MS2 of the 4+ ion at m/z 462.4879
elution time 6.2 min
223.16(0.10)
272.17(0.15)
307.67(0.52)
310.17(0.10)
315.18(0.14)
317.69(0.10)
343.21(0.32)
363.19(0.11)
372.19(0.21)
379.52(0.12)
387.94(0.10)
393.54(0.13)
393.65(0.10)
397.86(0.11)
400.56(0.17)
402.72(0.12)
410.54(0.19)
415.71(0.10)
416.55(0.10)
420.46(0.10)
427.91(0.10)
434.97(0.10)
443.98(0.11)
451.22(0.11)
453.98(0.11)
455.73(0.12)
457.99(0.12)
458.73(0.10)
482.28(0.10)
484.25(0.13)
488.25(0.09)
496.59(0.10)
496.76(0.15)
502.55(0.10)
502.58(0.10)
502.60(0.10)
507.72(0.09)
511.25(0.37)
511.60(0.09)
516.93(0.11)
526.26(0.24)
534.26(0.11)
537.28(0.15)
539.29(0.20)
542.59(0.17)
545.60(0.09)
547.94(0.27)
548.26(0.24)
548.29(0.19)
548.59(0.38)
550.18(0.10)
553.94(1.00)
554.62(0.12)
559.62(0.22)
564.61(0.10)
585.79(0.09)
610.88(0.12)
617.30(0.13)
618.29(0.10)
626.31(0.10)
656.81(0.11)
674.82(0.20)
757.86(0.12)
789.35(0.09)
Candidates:
1) GLQYRGRGSEEDRAPR (99%)
PTMs: none | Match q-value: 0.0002 | Neutral mass: 1845.922 Da | Stretches of unproven order: G1-L2, Y4-R5, G6-S9, P15-R16
Explained peaks: 272.17 (y2) | 343.21 (y3) | 307.67 (y5²⁺) | 372.19 (y6²⁺) | 410.54 (y11³⁺) | 516.93 (y13³⁺) | 387.94 (y13⁴⁺) | 559.62 (y14³⁺) | 488.25 (b9²⁺) | 617.30 (b11²⁺) | 674.82 (b12²⁺) | 482.28 (y4-NH3) | 363.19 (y6-H2O²⁺) | 457.99 (parent-H2O⁴⁺)

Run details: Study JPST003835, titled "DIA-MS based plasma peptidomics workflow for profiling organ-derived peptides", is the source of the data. Sample: Mus musculus. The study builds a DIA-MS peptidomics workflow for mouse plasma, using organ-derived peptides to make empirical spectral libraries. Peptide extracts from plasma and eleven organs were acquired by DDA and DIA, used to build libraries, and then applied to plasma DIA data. Recorded for this sample: material: cerebellum; extract: endogenous peptide extract. Take into account that no protease digestion was applied to these peptides. The spectra were recorded on timsTOF HT.